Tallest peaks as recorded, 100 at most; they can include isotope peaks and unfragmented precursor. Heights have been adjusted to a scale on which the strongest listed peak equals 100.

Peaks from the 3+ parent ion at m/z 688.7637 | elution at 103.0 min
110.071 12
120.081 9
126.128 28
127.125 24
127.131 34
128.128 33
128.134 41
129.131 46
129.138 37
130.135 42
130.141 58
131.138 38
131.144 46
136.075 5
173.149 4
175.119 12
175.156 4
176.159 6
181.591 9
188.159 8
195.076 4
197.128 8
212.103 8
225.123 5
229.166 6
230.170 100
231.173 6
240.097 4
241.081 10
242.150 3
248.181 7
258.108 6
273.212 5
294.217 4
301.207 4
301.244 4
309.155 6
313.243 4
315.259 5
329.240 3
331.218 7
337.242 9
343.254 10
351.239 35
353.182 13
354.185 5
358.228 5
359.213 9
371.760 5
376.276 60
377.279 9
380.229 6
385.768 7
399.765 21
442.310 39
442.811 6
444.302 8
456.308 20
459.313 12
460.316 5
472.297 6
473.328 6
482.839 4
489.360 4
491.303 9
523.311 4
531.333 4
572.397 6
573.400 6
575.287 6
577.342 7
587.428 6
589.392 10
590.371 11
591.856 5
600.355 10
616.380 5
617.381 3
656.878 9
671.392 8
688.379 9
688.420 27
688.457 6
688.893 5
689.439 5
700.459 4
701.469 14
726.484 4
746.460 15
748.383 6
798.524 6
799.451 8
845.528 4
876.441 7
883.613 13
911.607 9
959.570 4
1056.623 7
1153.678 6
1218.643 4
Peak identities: 376.28 (y(1) +K[TMT6plex]) | 491.30 (y(2) +D) | 590.37 (y(3) +V) | 746.46 (y(5) +GV) | 845.53 (y(6) +V) | 959.57 (y(7) +N) | 1056.62 (y(8) +P) | 1153.68 (y(9) +P) | 577.34 (y(9)++) | 587.43 (b(1) +[TMT6plex]-K[TMT6plex]) | 294.22 (b(1)++) | 701.47 (b(2) +N) | 351.24 (b(2)++) | 798.52 (b(3) +P) | 399.77 (b(3)++) | 911.61 (b(4) +L) | 456.31 (b(4)++) | 883.61 (a(4)) | 309.16 (internal PPN) | 230.17 (cleaved tag) | 126.13 (tag reporter) | 127.13 (tag reporter) | 127.13 (tag reporter) | 128.13 (tag reporter) | 128.13 (tag reporter) | 129.13 (tag reporter) | 129.14 (tag reporter) | 130.14 (tag reporter) | 130.14 (tag reporter) | 131.14 (tag reporter) | 131.14 (tag reporter) | 231.17 (cleaved tag iso1) | 377.28 (y(1) iso1)
Peptide candidates:
#1 [TMT6plex]-K[TMT6plex]NPLPPNVGVVDK[TMT6plex] - very strong
Elemental formula: C86[13C]12H165N20[15N]3O24
Backbone bonds with an ion: 11 of 12
Stretches of unproven order: G9-V10

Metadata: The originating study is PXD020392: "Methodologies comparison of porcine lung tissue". The sample material stems from Sus scrofa domesticus. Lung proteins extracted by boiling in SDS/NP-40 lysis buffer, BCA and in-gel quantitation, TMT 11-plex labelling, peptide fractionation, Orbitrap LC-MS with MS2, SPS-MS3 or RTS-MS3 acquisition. Sample conditions: material: lung tissue; tmt mix: control and hydrogen sulfide inhalation lung samples; fraction: fraction 4. The protease here was trypsin. Measured on Orbitrap Fusion Lumos (HCD).